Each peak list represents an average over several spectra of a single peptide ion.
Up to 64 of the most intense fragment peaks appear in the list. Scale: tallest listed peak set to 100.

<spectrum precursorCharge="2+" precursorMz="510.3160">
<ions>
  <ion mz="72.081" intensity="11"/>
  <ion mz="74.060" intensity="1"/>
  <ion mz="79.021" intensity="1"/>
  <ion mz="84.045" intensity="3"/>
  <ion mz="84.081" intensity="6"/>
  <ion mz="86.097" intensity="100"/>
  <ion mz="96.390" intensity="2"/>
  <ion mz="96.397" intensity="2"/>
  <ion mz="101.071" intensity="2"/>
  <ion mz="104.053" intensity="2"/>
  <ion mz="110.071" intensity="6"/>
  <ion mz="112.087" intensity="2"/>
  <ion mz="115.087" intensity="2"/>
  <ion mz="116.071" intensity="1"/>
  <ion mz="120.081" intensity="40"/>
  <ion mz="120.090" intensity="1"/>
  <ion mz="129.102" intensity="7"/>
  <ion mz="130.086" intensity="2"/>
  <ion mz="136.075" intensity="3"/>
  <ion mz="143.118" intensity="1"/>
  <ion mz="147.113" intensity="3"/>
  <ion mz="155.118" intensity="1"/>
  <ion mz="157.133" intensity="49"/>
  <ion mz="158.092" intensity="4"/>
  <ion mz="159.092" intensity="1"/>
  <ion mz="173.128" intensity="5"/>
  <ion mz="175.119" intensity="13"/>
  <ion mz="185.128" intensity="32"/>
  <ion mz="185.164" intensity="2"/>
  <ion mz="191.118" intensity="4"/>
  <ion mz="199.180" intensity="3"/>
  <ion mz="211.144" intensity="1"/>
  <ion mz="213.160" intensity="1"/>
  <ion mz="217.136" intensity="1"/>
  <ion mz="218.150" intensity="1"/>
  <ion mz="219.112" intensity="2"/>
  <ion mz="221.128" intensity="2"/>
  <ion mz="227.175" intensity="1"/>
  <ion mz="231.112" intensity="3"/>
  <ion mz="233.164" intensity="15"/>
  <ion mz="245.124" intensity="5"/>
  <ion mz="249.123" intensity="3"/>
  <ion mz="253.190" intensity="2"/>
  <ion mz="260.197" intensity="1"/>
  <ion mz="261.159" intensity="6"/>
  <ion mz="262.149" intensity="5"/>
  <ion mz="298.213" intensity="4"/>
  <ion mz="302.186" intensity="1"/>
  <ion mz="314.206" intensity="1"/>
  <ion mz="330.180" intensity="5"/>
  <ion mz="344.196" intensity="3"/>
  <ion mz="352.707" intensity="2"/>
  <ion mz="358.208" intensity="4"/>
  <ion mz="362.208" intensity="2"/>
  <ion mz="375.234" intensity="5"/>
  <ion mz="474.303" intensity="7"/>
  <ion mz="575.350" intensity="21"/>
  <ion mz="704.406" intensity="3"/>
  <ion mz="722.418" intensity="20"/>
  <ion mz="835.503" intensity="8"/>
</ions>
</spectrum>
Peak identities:
72.08: Imm-V
74.06: Imm-T
86.10: Imm-L/I
112.09: Imm-R-NH3
120.08: Imm-F
157.13: a2
158.09: y1-NH3
175.12: y1
185.13: b2
185.16: int VL-CO
199.18: int LL-CO
213.16: int VL
221.13: int FT-CO
227.18: int LL
231.11: int FT-H2O
233.16: int LF-CO
245.12: y2-NH3
249.12: int FT
261.16: int LF
262.15: y2
298.21: b3
314.21: int TVL
344.20: int LFT-H2O
352.71: y6-H2O++
358.21: y3-NH3
362.21: int LFT
375.23: y3
474.30: y4
575.35: y5
704.41: y6-H2O
722.42: y6
835.50: y7
Potential peptides:
#1 ALLFTVLSR	firm
Molecular formula: C48H82N12O12 | Theoretical neutral mass: 1018.6175 Da | Matched intensity: 84% | Bond coverage: 7 of 8 | Order not shown by the fragments: A1-L2

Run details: Sample species: Escherichia coli. The fragments were produced by HCD.